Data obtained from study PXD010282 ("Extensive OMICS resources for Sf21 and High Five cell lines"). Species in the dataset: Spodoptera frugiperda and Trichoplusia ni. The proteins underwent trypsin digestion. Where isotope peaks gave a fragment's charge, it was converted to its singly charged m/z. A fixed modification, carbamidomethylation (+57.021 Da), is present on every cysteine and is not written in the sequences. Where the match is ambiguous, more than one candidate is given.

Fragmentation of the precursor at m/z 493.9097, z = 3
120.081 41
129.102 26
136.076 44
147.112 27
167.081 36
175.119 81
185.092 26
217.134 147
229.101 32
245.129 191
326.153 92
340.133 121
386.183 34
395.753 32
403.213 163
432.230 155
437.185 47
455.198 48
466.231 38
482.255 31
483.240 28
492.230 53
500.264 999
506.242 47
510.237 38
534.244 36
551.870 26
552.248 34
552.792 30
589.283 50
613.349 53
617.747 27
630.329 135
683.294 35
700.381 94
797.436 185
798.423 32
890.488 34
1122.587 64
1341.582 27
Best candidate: EPMPPMPSLPPMR - 0.99
Formula: C65H106N16O17S3 | Precursor error: -0.8 ppm | Share of listed intensity explained: 67% | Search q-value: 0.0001 | Precursor neutral mass: 1478.707 Da
Peak annotations: 500.264 (y4); 797.436 (y7); 403.213 (y3); 340.133 (b3-H2O); 700.381 (y6); 326.153 (int PMP); 175.119 (y1); 1122.587 (y10); 613.349 (y5); 455.198 (b4); 437.185 (b4-H2O); 510.237 (int PPMPS); 167.081 (int PS-H2O); 534.244 (b5-H2O); 683.294 (b6); 386.183 (y3-NH3); 552.248 (b5); 229.101 (int PM); 482.255 (y4-H2O); 552.792 (y10-H2O²⁺); 483.240 (y4-NH3); 185.092 (int PS)